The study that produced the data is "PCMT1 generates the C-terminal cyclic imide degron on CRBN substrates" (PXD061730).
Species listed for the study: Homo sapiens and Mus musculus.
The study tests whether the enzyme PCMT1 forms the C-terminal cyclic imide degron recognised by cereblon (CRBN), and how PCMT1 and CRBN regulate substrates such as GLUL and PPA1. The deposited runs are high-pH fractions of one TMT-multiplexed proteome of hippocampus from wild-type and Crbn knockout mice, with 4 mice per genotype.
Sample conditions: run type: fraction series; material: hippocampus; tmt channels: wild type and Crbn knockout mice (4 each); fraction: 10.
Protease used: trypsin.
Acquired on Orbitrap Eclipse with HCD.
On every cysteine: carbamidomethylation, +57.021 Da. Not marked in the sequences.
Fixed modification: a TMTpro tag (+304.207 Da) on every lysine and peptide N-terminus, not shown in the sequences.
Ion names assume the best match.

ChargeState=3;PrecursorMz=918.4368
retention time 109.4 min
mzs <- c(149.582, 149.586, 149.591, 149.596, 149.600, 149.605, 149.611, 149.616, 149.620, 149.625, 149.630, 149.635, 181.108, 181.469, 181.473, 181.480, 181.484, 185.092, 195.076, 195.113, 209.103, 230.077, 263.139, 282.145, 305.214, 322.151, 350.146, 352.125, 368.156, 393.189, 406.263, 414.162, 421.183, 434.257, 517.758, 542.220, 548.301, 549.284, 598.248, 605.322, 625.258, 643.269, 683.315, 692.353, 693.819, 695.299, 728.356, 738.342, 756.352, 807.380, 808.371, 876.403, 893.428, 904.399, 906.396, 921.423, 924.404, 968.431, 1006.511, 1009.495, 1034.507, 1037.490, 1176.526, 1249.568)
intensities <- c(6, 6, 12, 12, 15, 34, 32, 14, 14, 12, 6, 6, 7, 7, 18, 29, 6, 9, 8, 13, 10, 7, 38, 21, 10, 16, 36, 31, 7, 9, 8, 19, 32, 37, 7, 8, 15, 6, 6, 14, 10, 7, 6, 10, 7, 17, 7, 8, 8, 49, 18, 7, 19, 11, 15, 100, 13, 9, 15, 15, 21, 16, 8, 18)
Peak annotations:
263.139 y2 +PF
683.315 y6
434.257 b1 +E
548.301 b2 +N
605.322 b3 +G
692.353 b4 +S
807.380 b5 +D
921.423 b6 +N
1034.507 b7 +L
904.399 b6-NH3
406.263 a1
893.428 a6
1006.511 a7
282.145 int PPS
350.146 int PDH
414.162 int PGSGD
421.183 int PDHA
542.220 int PGSGDQ
305.214 intact tag
Sequence: ENGSDNLPPSPGSGDQTLPDHAPF - highly likely
Calculated mass: 2752.2901 Da
Mass error: -0.6 ppm
Observed mass: 2752.289 Da
Residues whose order the peaks leave open: P8-L18, P19-A22, P23-F24